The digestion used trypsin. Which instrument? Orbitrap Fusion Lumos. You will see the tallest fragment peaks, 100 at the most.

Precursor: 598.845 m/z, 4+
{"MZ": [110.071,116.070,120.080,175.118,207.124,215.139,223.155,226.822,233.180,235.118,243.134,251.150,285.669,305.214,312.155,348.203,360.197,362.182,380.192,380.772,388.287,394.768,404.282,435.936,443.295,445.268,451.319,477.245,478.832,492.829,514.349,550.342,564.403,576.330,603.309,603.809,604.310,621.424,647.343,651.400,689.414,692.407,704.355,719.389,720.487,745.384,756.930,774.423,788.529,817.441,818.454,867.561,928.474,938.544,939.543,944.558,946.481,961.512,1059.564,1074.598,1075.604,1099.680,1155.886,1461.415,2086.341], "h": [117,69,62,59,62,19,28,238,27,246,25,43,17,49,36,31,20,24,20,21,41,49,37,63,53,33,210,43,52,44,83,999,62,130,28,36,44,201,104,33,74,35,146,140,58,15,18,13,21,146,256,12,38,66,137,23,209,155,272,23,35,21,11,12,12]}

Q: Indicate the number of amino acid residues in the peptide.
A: Number of residues: 18.

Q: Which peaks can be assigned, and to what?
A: 175.118: y1 +R, 603.309: y5, 704.355: y6 +T, 817.441: y7 +I, 946.481: y8 +E, 1059.564: y9 +L, 647.343: y11²⁺ +PH, 788.529: b4, 394.768: b4²⁺, 443.295: b5²⁺ +P, 492.829: b6²⁺ +V, 1099.680: b7 +D, 550.342: b7²⁺, 445.268: b9³⁺ +PH, 928.474: y8-H2O, 745.384: y13-H2O²⁺, 207.124: int PH-CO, 215.139: int IT, 223.155: int HL-CO, 235.118: int PH, 243.134: int LE, 251.150: int HL, 312.155: int PVD, 348.203: int PHL, 362.182: int HLE-H2O, 380.192: int HLE, 477.245: int PHLE, 110.071: imm(H), 305.214: cleaved tag

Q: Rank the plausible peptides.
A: (tmtpro)-RITLPVDPHLEITEIADR
Conf.: secure

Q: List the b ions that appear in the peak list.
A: b4, b5, b6, b7 and b9.

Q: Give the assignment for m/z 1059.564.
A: The annotation at m/z 1059.564 is y9, which stands for the last 9 residues (LEITEIADR), charge 1+.

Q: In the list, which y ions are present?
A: y1, y5, y6, y7, y8, y9 and y11.

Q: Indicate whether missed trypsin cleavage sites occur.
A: After R1; 1 in total.